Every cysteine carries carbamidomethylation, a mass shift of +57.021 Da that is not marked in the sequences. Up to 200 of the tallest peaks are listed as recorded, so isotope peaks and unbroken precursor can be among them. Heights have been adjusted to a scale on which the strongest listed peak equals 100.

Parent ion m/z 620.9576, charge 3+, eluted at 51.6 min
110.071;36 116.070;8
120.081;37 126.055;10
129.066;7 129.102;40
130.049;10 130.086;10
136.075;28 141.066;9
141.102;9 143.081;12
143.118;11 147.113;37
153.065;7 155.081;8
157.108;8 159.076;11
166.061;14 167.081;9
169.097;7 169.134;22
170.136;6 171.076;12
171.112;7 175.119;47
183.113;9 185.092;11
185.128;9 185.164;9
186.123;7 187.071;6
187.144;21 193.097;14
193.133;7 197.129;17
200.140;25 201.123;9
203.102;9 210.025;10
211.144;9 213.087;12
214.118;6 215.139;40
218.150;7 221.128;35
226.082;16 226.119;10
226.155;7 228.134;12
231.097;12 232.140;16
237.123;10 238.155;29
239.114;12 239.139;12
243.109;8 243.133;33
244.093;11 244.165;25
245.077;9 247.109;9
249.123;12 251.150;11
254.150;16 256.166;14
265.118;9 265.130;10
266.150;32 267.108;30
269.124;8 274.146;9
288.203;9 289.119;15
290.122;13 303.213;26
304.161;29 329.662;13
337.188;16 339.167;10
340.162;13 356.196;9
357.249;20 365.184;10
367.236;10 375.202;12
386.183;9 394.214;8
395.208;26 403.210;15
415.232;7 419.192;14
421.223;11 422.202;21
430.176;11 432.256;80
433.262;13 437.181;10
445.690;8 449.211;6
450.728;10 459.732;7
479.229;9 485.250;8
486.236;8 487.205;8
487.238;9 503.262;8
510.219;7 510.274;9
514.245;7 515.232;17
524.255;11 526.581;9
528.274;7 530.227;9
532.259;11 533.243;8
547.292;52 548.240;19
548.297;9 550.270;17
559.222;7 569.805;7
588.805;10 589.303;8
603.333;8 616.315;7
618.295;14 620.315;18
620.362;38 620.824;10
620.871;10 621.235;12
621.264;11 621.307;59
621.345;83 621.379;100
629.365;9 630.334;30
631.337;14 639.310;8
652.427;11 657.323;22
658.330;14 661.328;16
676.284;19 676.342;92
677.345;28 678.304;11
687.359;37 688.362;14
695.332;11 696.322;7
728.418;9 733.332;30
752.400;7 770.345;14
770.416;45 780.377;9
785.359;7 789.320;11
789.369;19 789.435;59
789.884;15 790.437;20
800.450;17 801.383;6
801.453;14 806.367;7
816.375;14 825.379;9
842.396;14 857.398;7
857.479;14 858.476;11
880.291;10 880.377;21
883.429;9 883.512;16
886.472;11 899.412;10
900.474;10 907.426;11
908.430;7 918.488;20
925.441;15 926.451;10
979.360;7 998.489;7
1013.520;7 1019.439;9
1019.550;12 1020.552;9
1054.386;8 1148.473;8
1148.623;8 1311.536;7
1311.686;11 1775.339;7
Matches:
1) [Acetyl]-QLHEYETELEDERK (confidence 99%)
Modifications: acetylation on the N-terminus
Monoisotopic mass: 1859.8537 Da
Precursor error: -1.5 ppm
Observed mass: 1859.851 Da
Fragment annotation: 110.071 immonium H, 129.102 y1-H2O, 130.086 y1-NH3, 136.075 immonium Y, 143.081 a1, 147.113 y1, 171.076 b1, 256.166 a2, 266.150 b2-H2O, 274.146 y4++, 303.213 y2, 329.662 y5-H2O++, 395.208 y6++, 403.210 b3-H2O, 415.232 y3-NH3, 421.223 b3, 432.256 y3, 433.262 y3 iso1, 450.728 y7-H2O++, 459.732 y7++, 487.205 internal-ELED, 532.259 b4-H2O, 533.243 b4-NH3, 550.270 b4

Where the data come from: The sample material stems from Homo sapiens. A draft map of the human proteome built by deep proteomic profiling of 30 histologically normal human samples: 17 adult tissues, 7 fetal tissues and 6 purified primary blood cell types. Each sample was fractionated at protein level (SDS-PAGE gel) or peptide level (basic reversed-phase), and each fraction was analysed by high-resolution LC-MS/MS on two Orbitrap instruments. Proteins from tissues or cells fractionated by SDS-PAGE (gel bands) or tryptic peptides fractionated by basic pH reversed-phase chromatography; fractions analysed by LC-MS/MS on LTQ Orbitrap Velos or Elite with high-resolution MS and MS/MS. Sample details: clinical group: histologically normal; time: adult; material: gallbladder; extract: SDS-PAGE gel protein fractionation; method: gel fractionation, LTQ Orbitrap Elite; fraction: 06. Digestion protease: trypsin. Precursors were fragmented using HCD.